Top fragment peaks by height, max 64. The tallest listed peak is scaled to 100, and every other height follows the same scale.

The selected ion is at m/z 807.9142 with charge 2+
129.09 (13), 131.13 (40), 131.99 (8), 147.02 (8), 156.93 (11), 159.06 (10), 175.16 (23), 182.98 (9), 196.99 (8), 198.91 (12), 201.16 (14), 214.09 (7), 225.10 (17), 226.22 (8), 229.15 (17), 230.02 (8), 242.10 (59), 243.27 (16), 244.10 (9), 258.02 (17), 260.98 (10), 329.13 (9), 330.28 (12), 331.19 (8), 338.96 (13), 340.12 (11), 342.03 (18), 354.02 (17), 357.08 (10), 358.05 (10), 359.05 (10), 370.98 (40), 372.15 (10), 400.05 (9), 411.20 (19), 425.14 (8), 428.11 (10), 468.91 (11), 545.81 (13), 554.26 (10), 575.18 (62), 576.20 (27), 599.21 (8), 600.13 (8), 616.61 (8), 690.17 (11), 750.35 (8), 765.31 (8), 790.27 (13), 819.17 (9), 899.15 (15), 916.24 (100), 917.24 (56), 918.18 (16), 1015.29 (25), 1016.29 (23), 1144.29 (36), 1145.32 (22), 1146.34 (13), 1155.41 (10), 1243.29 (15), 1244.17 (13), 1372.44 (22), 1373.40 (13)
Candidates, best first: {"LQEVEVPEDFGPVR via the M+1 peak": "90%"}
Elemental formula: C72H112N18O24 | Cleavages seen: 8 of 13 | Precursor neutral mass: 1613.814 Da (M+1 peak)
Annotation: y4 = 428.11, y5 = 575.18, y6 = 690.17, y7 = 819.17, y8 = 916.24, y9 = 1015.29, y10 = 1144.29, y12 = 1372.44, b2 = 242.10, b5 = 599.21, y1-H2O = 156.93, y8-NH3 = 899.15, b2-NH3 = 225.10, a2 = 214.09, b3-NH3 or y3-NH3 = 354.02, y3 or b3 = 370.98, b11 or y11 = 1243.29, y5 isotope = 576.20, y8 isotope = 917.24, y10 isotope = 1145.32, y12 isotope = 1373.40

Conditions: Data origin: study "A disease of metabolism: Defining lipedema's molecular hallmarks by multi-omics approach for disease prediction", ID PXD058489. The biological material was derived from Homo sapiens. Recorded for this sample: run type: fraction series; material: subcutaneous adipose tissue; fraction: gel slice 1. Enzyme used for proteolysis: trypsin. Instrument for these spectra: Orbitrap Fusion Lumos. Fragment tolerance: 0.5 m/z.